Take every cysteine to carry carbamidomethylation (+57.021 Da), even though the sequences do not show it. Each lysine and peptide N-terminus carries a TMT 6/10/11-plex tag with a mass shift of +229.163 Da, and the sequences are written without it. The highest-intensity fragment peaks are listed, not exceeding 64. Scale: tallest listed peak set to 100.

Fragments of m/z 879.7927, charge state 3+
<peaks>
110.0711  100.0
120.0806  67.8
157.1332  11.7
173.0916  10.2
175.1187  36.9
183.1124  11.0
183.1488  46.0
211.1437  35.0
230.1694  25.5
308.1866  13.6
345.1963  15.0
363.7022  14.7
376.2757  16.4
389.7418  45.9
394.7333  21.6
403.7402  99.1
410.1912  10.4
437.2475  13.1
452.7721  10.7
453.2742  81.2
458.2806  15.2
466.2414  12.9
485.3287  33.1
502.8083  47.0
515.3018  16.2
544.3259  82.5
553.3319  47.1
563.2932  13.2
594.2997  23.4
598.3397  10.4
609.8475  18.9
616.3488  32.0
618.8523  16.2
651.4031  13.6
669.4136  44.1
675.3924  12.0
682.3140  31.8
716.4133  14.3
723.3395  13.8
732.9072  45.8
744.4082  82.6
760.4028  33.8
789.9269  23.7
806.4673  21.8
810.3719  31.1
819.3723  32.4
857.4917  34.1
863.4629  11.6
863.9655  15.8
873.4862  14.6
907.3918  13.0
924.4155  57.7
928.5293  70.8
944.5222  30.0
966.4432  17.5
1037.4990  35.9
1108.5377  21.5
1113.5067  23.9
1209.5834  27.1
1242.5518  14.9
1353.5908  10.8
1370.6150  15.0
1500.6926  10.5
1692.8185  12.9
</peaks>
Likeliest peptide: AALPSHVVTMLDNFPTNLHPM(+15.99)S (80%); AALPSHVVTMLDNFPTNLH(+15.99)PMS (5%); something else (15%)
The peaks do not settle the modification site.
Protein match: Citrate synthase, mitochondrial (Cs, Q9CZU6) | Taxon: Mus musculus
Assignments for the leading candidate: 110.0711 [immonium H], 120.0806 [immonium F], 183.1488 [int LP-CO], 211.1437 [int LP], 230.1694 [cleaved tag], 394.7333 [b6-H2O++], 403.7402 [b6++], 437.2475 [int HVVT], 453.2742 [b7++], 466.2414 [int TNLH], 485.3287 [b3], 502.8083 [b8++], 544.3259 [b9-H2O++], 553.3319 [b9++], 563.2932 [int PTNLH], 609.8475 [b10-H2O++], 618.8523 [b10++], 651.4031 [b5-H2O], 669.4136 [b5], 675.3924 [b11++], 732.9072 [b12++], 789.9269 [b13++], 806.4673 [b6], 863.4629 [b14++], 863.9655 [b14++ M+1]

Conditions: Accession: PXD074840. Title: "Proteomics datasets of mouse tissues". Organism: Mus musculus. Sample details: strain: C57BL/6N; sex: male and female mixed in TMT set. Protein cleavage by trypsin. These are HCD spectra acquired on Orbitrap Exploris 240.